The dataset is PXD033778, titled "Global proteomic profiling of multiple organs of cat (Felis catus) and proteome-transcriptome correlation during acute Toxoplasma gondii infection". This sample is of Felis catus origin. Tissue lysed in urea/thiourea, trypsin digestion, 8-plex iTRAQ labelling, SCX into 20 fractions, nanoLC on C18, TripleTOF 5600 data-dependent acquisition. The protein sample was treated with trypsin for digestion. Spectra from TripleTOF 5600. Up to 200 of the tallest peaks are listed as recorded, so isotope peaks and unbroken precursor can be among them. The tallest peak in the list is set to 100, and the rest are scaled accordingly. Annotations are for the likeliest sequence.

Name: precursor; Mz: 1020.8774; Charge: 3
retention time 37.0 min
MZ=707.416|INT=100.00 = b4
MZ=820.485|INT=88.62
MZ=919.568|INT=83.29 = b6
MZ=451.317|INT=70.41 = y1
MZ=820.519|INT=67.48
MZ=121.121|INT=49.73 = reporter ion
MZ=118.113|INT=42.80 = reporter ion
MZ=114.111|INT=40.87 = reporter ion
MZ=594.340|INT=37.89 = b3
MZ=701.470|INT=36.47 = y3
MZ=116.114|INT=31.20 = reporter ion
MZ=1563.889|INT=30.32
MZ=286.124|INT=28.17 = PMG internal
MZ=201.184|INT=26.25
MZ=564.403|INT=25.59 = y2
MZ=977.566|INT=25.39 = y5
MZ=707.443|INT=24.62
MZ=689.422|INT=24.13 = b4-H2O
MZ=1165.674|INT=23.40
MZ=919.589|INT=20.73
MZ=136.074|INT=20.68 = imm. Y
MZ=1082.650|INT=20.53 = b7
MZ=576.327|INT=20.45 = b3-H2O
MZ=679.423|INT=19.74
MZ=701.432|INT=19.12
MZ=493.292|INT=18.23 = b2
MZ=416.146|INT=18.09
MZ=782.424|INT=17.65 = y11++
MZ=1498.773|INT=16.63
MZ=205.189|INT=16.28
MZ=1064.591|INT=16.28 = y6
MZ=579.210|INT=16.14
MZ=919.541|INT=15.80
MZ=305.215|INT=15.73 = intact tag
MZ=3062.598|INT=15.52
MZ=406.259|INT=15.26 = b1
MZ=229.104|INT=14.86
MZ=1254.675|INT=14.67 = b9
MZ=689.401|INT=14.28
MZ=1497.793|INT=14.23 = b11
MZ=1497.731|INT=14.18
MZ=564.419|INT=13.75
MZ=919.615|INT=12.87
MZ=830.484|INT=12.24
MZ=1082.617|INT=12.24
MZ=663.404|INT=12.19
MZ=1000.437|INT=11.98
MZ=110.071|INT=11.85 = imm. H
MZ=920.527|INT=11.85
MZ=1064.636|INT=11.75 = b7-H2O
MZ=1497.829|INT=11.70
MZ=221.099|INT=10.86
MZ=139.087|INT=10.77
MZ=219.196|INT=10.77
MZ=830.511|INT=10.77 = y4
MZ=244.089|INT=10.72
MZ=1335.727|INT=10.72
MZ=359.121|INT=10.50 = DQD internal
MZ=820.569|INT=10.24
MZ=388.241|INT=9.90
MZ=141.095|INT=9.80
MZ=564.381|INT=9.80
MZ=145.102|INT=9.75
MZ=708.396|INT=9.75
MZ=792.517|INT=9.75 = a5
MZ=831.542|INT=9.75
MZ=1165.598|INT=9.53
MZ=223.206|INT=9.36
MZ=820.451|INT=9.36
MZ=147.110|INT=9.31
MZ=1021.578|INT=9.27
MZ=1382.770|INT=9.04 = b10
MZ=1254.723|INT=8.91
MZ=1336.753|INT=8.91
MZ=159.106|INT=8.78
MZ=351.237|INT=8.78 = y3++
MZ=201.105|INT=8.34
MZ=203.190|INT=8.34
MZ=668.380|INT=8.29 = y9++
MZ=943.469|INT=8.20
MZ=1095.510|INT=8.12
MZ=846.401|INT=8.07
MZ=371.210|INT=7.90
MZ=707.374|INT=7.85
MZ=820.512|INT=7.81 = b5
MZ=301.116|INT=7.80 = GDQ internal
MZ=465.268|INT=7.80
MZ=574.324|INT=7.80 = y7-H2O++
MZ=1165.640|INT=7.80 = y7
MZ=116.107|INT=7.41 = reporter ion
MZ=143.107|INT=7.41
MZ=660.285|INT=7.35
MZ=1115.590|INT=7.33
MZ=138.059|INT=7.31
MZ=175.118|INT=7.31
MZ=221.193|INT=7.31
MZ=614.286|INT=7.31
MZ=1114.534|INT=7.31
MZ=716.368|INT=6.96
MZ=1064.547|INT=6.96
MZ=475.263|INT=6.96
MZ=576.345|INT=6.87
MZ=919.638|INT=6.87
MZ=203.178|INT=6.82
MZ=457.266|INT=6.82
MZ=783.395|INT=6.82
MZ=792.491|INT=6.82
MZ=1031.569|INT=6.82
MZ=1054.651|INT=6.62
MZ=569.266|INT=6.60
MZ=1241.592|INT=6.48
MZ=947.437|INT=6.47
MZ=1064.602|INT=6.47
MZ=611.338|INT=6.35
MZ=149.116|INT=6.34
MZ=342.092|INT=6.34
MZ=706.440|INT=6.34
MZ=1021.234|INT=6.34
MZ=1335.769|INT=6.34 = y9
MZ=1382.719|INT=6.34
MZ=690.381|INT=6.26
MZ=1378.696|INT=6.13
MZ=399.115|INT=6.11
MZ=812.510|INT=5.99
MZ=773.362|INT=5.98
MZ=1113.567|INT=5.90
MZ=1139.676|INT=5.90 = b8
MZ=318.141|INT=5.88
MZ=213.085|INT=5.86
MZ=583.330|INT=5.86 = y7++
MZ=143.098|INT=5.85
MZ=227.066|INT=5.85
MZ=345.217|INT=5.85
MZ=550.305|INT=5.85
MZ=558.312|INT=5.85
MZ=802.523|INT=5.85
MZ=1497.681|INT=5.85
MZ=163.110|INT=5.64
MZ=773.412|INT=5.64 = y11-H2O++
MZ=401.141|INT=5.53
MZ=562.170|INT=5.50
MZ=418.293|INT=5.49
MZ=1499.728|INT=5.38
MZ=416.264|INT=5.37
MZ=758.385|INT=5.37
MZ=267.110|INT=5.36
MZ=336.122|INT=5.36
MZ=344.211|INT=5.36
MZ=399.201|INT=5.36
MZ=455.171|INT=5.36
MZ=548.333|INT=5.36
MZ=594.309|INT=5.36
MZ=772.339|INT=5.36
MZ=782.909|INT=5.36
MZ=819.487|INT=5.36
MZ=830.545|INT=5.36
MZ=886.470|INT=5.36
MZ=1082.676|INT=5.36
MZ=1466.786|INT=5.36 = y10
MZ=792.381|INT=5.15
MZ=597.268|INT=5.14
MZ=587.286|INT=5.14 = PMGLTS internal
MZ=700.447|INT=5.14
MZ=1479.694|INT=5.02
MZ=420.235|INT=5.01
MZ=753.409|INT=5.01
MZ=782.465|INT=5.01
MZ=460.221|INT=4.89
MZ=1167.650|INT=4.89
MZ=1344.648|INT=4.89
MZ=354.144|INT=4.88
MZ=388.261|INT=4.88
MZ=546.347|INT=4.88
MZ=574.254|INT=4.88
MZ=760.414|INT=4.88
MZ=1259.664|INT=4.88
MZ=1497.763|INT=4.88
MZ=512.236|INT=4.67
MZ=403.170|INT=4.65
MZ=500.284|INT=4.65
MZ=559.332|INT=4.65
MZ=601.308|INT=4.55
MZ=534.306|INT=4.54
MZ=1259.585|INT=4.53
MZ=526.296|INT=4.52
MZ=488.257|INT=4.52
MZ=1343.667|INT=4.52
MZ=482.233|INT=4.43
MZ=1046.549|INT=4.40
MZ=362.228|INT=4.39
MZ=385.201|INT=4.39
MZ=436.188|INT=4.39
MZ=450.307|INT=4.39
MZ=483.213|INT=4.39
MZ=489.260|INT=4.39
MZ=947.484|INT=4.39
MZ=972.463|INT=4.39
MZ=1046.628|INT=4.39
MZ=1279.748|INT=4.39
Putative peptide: (itraq8)-TSTLIVYGDQDPMGLTSFEHLK(itraq8) 99%
Mods: an iTRAQ 8-plex tag on the N-terminus and an iTRAQ 8-plex tag on K22
Formula: C123[13C]14H218N32[15N]2O42S
Precursor mass error: +0.2 ppm
Bond coverage: 20 of 21
Protein match: Putative protein-lysine deacylase ABHD14B (ABHD14B, A0ABI8A1N4)
Location: 152-173
Organism: Felis catus
Order not shown by the fragments: G14-L15